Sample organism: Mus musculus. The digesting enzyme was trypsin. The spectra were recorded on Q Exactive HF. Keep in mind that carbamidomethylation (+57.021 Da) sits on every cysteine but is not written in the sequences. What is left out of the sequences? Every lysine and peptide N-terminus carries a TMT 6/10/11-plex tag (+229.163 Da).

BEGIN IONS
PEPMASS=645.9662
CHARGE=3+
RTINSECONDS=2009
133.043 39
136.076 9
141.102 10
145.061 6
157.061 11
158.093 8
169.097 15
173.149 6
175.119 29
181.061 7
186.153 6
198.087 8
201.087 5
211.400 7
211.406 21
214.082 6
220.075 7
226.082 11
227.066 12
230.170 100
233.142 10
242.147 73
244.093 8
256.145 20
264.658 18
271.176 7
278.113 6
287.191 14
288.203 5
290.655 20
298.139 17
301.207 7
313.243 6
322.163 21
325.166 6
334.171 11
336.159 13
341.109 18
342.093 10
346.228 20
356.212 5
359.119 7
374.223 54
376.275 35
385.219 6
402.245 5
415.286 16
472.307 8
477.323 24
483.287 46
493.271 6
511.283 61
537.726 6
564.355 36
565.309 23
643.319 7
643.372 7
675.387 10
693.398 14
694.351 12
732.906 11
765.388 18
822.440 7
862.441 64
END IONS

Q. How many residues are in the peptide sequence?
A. It has 16 residues.

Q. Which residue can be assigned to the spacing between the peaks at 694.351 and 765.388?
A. It works out to 71.037, which fits alanine (A) (residue mass 71.037).

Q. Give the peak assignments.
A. 133.043 -> immonium C(cam), 136.076 -> immonium Y, 158.093 -> y1-NH3, 175.119 -> y1, 230.170 -> cleaved tag, 256.145 -> b3²⁺, 271.176 -> y2-NH3, 287.191 -> b1, 288.203 -> y2, 298.139 -> PAE internal, 336.159 -> b4²⁺, 346.228 -> a2, 356.212 -> b2-H2O, 374.223 -> b2, 385.219 -> y3-NH3, 402.245 -> y3, 483.287 -> a3, 493.271 -> b3-H2O, 511.283 -> b3, 537.726 -> b9²⁺, 565.309 -> y4, 694.351 -> y5, 765.388 -> y6, 862.441 -> y7

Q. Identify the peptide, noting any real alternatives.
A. GSHCSGSGDPAEYNLR - firm

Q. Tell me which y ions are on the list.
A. y1, y2, y3, y4, y5, y6 and y7.

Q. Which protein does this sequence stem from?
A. Prelamin-A/C (Lmna, P48678), residues 569 to 584 (not unique: other genes encoding it, 1).

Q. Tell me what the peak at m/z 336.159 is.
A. At m/z 336.159 the ion is b4²⁺, which denotes the first 4 residues (GSHC), charge 2+.

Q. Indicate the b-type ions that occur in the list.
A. b1, b2, b3, b4 and b9.